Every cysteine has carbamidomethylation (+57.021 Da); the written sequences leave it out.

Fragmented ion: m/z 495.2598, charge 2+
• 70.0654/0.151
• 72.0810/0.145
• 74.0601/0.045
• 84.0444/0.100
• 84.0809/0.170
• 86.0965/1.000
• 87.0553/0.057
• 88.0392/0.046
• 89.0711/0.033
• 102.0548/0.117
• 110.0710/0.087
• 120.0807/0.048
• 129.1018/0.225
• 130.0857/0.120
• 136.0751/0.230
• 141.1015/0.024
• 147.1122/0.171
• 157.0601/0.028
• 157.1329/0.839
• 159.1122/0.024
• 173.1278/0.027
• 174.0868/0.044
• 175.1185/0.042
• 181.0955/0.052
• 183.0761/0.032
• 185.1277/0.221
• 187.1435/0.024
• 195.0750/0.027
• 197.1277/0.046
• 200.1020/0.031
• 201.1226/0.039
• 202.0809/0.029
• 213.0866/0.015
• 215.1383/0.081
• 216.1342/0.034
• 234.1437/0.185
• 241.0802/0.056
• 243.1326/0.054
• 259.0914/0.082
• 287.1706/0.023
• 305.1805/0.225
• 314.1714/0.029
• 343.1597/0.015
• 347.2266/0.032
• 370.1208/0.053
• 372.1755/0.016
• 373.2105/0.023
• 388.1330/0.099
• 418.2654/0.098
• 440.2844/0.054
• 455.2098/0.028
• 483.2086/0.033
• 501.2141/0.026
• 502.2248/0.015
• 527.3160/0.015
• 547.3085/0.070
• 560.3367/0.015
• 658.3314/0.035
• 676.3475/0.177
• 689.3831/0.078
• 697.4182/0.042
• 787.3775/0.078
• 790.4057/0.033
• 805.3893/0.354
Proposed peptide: ALEEEIASK (very high)
PTMs: none; Formula: C42H72N10O17; Calculated monoisotopic mass: 988.5077 Da; Error: -2.7 ppm; Explained intensity: 74%; Taxon: Mytilus edulis; Measured neutral mass: 988.505 Da
Ion assignments:
• 70.0654/0.151 <n/a>
• 72.0810/0.145 <n/a>
• 74.0601/0.045 <n/a>
• 84.0444/0.100 <imm(E-H2O)>
• 84.0809/0.170 <imm(K-NH3)>
• 86.0965/1.000 <imm(L/I)>
• 87.0553/0.057 <n/a>
• 88.0392/0.046 <n/a>
• 89.0711/0.033 <n/a>
• 102.0548/0.117 <imm(E)>
• 110.0710/0.087 <n/a>
• 120.0807/0.048 <n/a>
• 129.1018/0.225 <y1-H2O>
• 130.0857/0.120 <y1-NH3>
• 136.0751/0.230 <n/a>
• 141.1015/0.024 <n/a>
• 147.1122/0.171 <y1>
• 157.0601/0.028 <n/a>
• 157.1329/0.839 <a2>
• 159.1122/0.024 <n/a>
• 173.1278/0.027 <n/a>
• 174.0868/0.044 <n/a>
• 175.1185/0.042 <n/a>
• 181.0955/0.052 <n/a>
• 183.0761/0.032 <n/a>
• 185.1277/0.221 <b2>
• 187.1435/0.024 <n/a>
• 195.0750/0.027 <n/a>
• 197.1277/0.046 <n/a>
• 200.1020/0.031 <n/a>
• 201.1226/0.039 <y4-NH3++>
• 202.0809/0.029 <n/a>
• 213.0866/0.015 <n/a>
• 215.1383/0.081 <internal LE-CO>
• 216.1342/0.034 <y2-H2O>
• 234.1437/0.185 <y2>
• 241.0802/0.056 <internal EE-H2O>
• 243.1326/0.054 <internal LE>
• 259.0914/0.082 <internal EE>
• 287.1706/0.023 <y3-H2O>
• 305.1805/0.225 <y3>
• 314.1714/0.029 <b3>
• 343.1597/0.015 <n/a>
• 347.2266/0.032 <n/a>
• 370.1208/0.053 <internal EEE-H2O>
• 372.1755/0.016 <internal LEE>
• 373.2105/0.023 <n/a>
• 388.1330/0.099 <internal EEE>
• 418.2654/0.098 <y4>
• 440.2844/0.054 <n/a>
• 455.2098/0.028 <n/a>
• 483.2086/0.033 <n/a>
• 501.2141/0.026 <internal LEEE>
• 502.2248/0.015 <n/a>
• 527.3160/0.015 <n/a>
• 547.3085/0.070 <y5>
• 560.3367/0.015 <n/a>
• 658.3314/0.035 <y6-H2O>
• 676.3475/0.177 <y6>
• 689.3831/0.078 <n/a>
• 697.4182/0.042 <n/a>
• 787.3775/0.078 <y7-H2O>
• 790.4057/0.033 <n/a>
• 805.3893/0.354 <y7>

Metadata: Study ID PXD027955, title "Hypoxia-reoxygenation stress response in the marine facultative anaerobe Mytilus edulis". The sample material stems from Mytilus edulis. Sample details: material: digestive gland mitochondria; extract: phosphoprotein enrichment; treatment: normoxic control. Peptides were produced with trypsin as the protease. MS instrument: Q Exactive.